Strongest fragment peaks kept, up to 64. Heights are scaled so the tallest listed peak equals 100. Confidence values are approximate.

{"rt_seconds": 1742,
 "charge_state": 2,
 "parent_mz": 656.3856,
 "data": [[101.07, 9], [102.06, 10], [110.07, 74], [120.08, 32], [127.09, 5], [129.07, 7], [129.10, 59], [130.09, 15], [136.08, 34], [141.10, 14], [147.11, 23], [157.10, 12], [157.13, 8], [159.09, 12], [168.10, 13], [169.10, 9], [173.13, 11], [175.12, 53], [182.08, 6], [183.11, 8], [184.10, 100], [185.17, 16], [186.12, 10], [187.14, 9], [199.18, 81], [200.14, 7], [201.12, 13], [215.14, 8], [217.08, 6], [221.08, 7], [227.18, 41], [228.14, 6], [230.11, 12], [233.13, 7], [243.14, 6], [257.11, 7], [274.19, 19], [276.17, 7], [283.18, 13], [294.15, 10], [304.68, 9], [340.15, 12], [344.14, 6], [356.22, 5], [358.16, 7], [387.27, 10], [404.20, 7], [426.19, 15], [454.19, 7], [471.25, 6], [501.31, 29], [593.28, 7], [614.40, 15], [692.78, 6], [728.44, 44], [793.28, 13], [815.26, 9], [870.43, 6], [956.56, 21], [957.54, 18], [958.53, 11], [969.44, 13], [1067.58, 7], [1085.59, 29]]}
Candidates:
* LLEK[Succinyl]NINIVR 90%
PTMs: succinylation on K4
Formula: C58H102N16O18
Error: +0.6 ppm
Cleavages seen: 8 of 9
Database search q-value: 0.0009
Source protein: Aconitate hydratase, mitochondrial (Aco2, Q99KI0)
Species: Mus musculus
Observed mass: 1310.757 Da
Termini: one end was not made by the enzyme
Order not fixed by the main ion series: none
Fragment matches: y1 at 175.12 | y2 at 274.19 | y3 at 387.27 | y4 at 501.31 | y5 at 614.40 | y6 at 728.44 | y7 at 956.56 | y8 at 1085.59 | b2 at 227.18 | y8-H2O at 1067.58 | a2 at 199.18 | LEK[Succinyl] internal at 471.25 | imm E at 102.06

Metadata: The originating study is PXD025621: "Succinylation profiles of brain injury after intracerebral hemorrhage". The sample derives from Mus musculus. Sample details: strain: C57BL/6; material: brain tissue; treatment: sham (saline injection); time: 3 days after surgery; extract: succinyllysine-enriched peptides. The protease used was trypsin. Instrument: Q Exactive HF; fragmentation: HCD.